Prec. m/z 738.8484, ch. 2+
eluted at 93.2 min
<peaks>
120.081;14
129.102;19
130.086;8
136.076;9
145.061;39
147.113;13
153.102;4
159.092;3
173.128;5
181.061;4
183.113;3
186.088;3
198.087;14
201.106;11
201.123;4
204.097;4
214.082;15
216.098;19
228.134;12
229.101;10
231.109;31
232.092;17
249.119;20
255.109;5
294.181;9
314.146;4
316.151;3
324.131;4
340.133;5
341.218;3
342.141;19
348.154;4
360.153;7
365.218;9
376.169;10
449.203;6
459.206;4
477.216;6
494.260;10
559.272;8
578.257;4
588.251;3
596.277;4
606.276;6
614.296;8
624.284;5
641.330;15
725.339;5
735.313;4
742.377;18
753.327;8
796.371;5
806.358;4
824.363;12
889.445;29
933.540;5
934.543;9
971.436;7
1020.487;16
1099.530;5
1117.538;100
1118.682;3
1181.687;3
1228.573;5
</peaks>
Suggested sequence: SGSQPMFTFEAFK (firm)
Chemical formula: C68H97N15O20S
Precursor error: +4.6 ppm
Intensity explained: 71%
Cleavages seen: 11 of 12
Annotation: {"1117.538": "y9", "145.061": "b2", "889.445": "y7", "216.098": "SQ internal", "342.141": "b4-H2O", "129.102": "y1-H2O", "742.377": "y6", "232.092": "b3", "1020.487": "y8", "641.330": "y5", "214.082": "b3-H2O", "198.087": "SQ-H2O internal", "120.081": "imm(F)", "147.113": "y1", "201.106": "PM-CO internal", "229.101": "PM internal", "494.260": "y4", "376.169": "PMF internal", "365.218": "y3", "294.181": "y2", "559.272": "y9^2+", "130.086": "y1-NH3", "614.296": "y10-H2O^2+", "753.327": "PMFTFE internal", "360.153": "b4", "477.216": "PMFT internal", "449.203": "TFEA internal", "1099.530": "y9-H2O", "624.284": "PMFTF internal", "1228.573": "y10-NH3", "348.154": "FEA internal", "735.313": "b7", "204.097": "a3"}

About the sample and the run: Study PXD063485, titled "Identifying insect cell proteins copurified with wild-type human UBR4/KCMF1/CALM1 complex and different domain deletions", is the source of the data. Source organism: Trichoplusia ni. Complexes overexpressed in High Five cells, purified by HisTrap and size-exclusion chromatography; in-solution urea denaturation, DTT/IAA, digestion with trypsin, LysC or AspN (semi-specific N-terminal search); Orbitrap Exploris 480. Recorded for this sample: strain: High Five cells; material: purified recombinant human UBR4/KCMF1/CALM1 complex with copurified insect proteins; extract: HisTrap affinity and size-exclusion purification. Protein digestion was performed with trypsin. Mass spectrometer: Orbitrap Exploris 480. Fragmentation method: HCD.